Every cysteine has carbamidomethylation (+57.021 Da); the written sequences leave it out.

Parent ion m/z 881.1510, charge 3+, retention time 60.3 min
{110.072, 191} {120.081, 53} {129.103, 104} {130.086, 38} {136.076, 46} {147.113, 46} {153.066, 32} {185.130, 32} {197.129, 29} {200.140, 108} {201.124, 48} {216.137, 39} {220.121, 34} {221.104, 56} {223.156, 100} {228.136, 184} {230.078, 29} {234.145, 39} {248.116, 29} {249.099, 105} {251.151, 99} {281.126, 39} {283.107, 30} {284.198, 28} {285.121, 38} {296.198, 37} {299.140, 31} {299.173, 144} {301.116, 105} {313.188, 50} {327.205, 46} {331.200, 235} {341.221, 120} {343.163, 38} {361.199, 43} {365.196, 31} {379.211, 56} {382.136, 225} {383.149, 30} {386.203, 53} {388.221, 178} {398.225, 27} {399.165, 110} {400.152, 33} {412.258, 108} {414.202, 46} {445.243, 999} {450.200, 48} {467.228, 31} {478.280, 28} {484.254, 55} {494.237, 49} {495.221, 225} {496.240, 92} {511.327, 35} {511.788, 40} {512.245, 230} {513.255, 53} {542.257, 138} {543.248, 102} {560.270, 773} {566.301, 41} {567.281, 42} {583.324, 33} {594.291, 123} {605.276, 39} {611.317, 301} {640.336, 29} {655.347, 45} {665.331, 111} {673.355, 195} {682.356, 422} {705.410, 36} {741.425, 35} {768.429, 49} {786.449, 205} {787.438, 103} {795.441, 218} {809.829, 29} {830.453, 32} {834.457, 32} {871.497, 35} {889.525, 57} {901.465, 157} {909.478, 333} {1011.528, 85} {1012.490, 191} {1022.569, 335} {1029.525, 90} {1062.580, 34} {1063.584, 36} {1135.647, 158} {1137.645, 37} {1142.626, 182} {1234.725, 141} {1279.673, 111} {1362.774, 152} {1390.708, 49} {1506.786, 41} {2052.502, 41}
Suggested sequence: [Acetyl]-GADNLVAINLIVQHIQDILNGGPSK (90%)
Chemical formula: C116H193N33O37; Monoisotopic mass: 2640.4235 Da; Share of listed intensity explained: 36%; Protein's organism: Homo sapiens; Observed mass: 2640.431 Da
Matched peaks:
  110.072 immonium H
  129.103 y1-H2O
  130.086 y1-NH3
  147.113 y1
  153.066 b2-H2O
  216.137 y2-H2O
  234.145 y2
  284.198 int. LVA
  299.173 int. AIN
  301.116 int. ADN
  313.188 y3-H2O
  327.205 int. NLV
  331.200 y3
  341.221 int. INL
  343.163 int. DNL
  365.196 int. VQH
  379.211 int. QHI
  382.136 b4-H2O
  388.221 y4
  400.152 b4
  412.258 int. AINL
  414.202 int. ADNL
  445.243 y5
  478.280 int. IVQH
  494.237 int. HIQD
  495.221 b5-H2O
  542.257 y6-NH3
  594.291 b6-H2O
  655.347 y7-NH3
  665.331 b7-H2O
  768.429 y8-NH3
  871.497 b16(2+)
  1011.528 y10-NH3

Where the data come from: This sample is of Homo sapiens origin. Digestion: trypsin. Peptides were fragmented with HCD.